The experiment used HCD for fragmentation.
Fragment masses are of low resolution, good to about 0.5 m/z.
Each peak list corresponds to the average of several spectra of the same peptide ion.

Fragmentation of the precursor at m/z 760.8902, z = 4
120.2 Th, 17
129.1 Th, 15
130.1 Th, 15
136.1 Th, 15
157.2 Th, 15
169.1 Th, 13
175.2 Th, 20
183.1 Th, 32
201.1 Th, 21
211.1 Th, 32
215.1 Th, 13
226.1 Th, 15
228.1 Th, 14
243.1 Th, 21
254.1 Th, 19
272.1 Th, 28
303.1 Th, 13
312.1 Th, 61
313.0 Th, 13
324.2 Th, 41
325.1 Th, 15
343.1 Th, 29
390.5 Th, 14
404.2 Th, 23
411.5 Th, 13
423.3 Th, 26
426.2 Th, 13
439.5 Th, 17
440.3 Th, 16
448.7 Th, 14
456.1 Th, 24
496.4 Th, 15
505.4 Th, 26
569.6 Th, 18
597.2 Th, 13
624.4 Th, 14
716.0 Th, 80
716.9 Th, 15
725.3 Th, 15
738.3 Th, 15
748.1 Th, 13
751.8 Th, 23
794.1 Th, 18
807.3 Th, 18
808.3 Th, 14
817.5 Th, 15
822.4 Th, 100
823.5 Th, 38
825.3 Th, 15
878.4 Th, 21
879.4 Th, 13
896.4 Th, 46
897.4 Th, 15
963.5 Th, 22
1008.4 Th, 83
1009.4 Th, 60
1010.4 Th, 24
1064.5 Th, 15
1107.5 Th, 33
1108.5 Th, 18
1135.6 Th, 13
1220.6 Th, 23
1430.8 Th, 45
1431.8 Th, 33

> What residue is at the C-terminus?
R = arginine.

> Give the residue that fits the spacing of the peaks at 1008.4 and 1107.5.
Here the gap is 99.1, a match for valine (V) with its residue mass of 99.1.

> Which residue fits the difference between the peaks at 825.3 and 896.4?
Delta = 71.1; match: alanine (A) (residue mass 71.0).

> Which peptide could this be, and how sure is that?
VSHGGWNSALEASSAGVPLLVWPQLGDHR
Confidence: near certain, 99%

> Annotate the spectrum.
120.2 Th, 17 n/a
129.1 Th, 15 n/a
130.1 Th, 15 n/a
136.1 Th, 15 n/a
157.2 Th, 15 n/a
169.1 Th, 13 b2-H2O+
175.2 Th, 20 y1+
183.1 Th, 32 n/a
201.1 Th, 21 n/a
211.1 Th, 32 n/a
215.1 Th, 13 n/a
226.1 Th, 15 n/a
228.1 Th, 14 n/a
243.1 Th, 21 n/a
254.1 Th, 19 n/a
272.1 Th, 28 n/a
303.1 Th, 13 n/a
312.1 Th, 61 y2+
313.0 Th, 13 n/a
324.2 Th, 41 b3+
325.1 Th, 15 n/a
343.1 Th, 29 n/a
390.5 Th, 14 n/a
404.2 Th, 23 n/a
411.5 Th, 13 n/a
423.3 Th, 26 n/a
426.2 Th, 13 n/a
439.5 Th, 17 n/a
440.3 Th, 16 n/a
448.7 Th, 14 b9++
456.1 Th, 24 n/a
496.4 Th, 15 n/a
505.4 Th, 26 b10++
569.6 Th, 18 n/a
597.2 Th, 13 y5+
624.4 Th, 14 b6+
716.0 Th, 80 y12++ or y20+++
716.9 Th, 15 n/a
725.3 Th, 15 y6+
738.3 Th, 15 b7+
748.1 Th, 13 n/a
751.8 Th, 23 n/a
794.1 Th, 18 y14++
807.3 Th, 18 b8-H2O+
808.3 Th, 14 n/a
817.5 Th, 15 n/a
822.4 Th, 100 y7+
823.5 Th, 38 y7+ isotope
825.3 Th, 15 b8+
878.4 Th, 21 b9-H2O+
879.4 Th, 13 n/a
896.4 Th, 46 b9+
897.4 Th, 15 b9+ isotope
963.5 Th, 22 n/a
1008.4 Th, 83 y8+
1009.4 Th, 60 n/a
1010.4 Th, 24 n/a
1064.5 Th, 15 n/a
1107.5 Th, 33 y9+
1108.5 Th, 18 n/a
1135.6 Th, 13 n/a
1220.6 Th, 23 y10+
1430.8 Th, 45 y12+
1431.8 Th, 33 y12+ isotope

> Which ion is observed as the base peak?
For m/z 822.4, the assignment is y7+: the last 7 residues (PQLGDHR), charge 1+.

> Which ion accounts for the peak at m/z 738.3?
m/z 738.3: b7+, the first 7 residues (VSHGGWN), charge 1+.

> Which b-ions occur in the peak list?
b3, b6, b7, b8, b9 and b10.